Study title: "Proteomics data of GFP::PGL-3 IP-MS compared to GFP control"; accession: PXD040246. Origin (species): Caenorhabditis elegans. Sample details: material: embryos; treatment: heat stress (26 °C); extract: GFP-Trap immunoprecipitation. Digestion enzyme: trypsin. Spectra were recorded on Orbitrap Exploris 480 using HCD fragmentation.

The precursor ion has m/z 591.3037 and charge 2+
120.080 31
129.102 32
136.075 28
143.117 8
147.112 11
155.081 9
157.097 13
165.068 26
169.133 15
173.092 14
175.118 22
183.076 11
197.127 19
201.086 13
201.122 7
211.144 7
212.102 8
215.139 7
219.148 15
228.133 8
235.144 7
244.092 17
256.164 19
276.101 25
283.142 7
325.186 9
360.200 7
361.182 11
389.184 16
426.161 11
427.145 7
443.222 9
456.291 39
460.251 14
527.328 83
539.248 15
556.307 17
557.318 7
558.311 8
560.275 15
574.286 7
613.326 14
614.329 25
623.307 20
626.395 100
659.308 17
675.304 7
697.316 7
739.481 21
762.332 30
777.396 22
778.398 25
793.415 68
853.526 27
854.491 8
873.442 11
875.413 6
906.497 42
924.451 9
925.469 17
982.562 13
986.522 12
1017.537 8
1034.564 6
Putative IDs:
1. M[+15.9949]QLGLYVGER 0.99
Elemental formula: C51H84N14O16S; Theoretical neutral mass: 1180.5910 Da; Mass error: +1.5 ppm; Intensity explained: 24%; Backbone bonds with an ion: 7 of 9; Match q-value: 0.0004; Protein: P-granule-associated protein deps-1 (deps-1, Q9N303); Taxon: Caenorhabditis elegans; Order not shown by the fragments: G4-L5, G8-E9
Assigned peaks: Y immonium = 136.08; y1 = 175.12; b2-CH4SO = 212.10; b2 = 276.10; b3-CH4SO = 325.19; y3 = 361.18; b3 = 389.18; y4-NH3 = 443.22; y4 = 460.25; y5 = 623.31; y7 = 793.42; y8 = 906.50; y9-NH3 = 1017.54; y9 = 1034.56